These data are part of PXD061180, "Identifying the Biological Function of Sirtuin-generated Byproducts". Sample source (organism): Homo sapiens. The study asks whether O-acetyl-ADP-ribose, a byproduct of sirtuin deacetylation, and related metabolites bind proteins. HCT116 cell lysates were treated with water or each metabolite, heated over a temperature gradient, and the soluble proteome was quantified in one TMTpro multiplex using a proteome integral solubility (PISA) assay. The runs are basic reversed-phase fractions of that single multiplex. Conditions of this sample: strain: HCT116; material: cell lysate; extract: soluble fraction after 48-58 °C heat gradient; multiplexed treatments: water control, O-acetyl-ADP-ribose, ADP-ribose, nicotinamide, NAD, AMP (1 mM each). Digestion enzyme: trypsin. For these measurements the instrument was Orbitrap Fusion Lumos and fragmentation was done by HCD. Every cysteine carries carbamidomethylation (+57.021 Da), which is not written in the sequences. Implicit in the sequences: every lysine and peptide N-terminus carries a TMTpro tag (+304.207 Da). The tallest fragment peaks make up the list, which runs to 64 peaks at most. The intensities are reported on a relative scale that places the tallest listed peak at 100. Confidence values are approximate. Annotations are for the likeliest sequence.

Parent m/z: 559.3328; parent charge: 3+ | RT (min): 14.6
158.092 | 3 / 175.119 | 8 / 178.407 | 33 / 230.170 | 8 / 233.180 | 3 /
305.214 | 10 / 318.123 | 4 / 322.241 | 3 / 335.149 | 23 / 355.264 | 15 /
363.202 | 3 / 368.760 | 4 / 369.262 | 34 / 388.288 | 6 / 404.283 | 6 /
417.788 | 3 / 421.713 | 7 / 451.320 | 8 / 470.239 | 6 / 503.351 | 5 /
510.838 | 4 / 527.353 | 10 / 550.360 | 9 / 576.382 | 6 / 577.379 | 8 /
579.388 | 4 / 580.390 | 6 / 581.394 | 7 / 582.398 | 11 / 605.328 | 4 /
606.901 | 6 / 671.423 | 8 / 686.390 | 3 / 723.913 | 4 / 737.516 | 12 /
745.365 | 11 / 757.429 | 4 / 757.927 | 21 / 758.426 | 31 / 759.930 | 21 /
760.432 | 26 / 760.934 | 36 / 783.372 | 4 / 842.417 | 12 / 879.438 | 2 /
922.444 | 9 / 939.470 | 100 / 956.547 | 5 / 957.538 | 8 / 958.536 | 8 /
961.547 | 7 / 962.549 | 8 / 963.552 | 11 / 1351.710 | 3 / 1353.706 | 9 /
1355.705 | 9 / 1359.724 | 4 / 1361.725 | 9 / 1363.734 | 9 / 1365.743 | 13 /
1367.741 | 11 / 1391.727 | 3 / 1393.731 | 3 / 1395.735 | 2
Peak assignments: 158.092 = y1-NH3; 175.119 = y1; 305.214 = whole tag; 318.123 = y2-NH3; 335.149 = y2; 363.202 = PPPA internal; 369.262 = b1++; 417.788 = b2++; 421.713 = y7++; 470.239 = y8++; 550.360 = b5++; 605.328 = PPPALE internal; 606.901 = b6++; 671.423 = b7++; 737.516 = b1; 745.365 = y6; 842.417 = y7; 922.444 = y8-NH3; 939.470 = y8
Likeliest peptide: KPPPALECR, 0.99
PTMs: only the fixed ones | Theoretical neutral mass: 1674.9736 Da | Bond coverage: 7 of 8 | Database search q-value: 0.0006 | Specificity: one end was not made by the enzyme